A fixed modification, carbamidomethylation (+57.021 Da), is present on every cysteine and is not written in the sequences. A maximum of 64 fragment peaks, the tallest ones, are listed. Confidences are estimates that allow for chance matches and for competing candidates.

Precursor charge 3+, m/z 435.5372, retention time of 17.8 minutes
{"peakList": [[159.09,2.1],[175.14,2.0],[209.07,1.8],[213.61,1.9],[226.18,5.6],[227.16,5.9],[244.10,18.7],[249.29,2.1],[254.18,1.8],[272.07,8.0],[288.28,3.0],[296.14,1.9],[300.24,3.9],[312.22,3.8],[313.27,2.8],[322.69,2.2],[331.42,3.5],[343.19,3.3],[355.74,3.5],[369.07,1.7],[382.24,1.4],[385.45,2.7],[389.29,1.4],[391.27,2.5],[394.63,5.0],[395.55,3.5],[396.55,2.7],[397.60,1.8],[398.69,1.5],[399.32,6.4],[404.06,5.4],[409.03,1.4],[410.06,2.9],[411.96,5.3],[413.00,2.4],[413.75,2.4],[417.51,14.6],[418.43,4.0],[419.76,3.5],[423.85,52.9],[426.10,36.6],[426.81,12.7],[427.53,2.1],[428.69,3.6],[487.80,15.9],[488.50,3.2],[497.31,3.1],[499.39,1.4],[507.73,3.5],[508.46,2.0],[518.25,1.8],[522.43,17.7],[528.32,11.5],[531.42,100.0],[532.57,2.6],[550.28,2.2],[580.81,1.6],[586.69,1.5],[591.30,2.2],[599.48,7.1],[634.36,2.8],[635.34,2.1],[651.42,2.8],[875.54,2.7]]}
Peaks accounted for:
| m/z | ion |
|---|---|
| 175.14 | y_1 +R |
| 312.22 | y_2 +H |
| 426.10 | y_4 +GG |
| 875.54 | y_9 |
| 487.80 | y_10^2 +V |
| 531.42 | y_11^2 +S |
| 244.10 | b_2 +DQ |
| 522.43 | y_11-H2O^2 |
| 226.18 | b_2-H2O |
Plausible peptides:
1. DQSVSGSFAGGHR, very high, 99%
Modifications: none | Elemental formula: C53H81N19O20 | Theoretical neutral mass: 1303.5905 Da | Intensity explained: 46% | Observed mass: 1303.590 Da | Order not shown by the fragments: D1-Q2, S5-A9

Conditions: Sample: Verticillium longisporum. Recorded for this sample: strain: Vl43; material: culture supernatant (exoproteome); medium: simulated xylem medium; time: 4 days in test medium after 4 days pre-culture. Digested with trypsin. Acquisition: CID on LTQ Orbitrap Velos. Expect fragment mass errors of up to 0.5 m/z.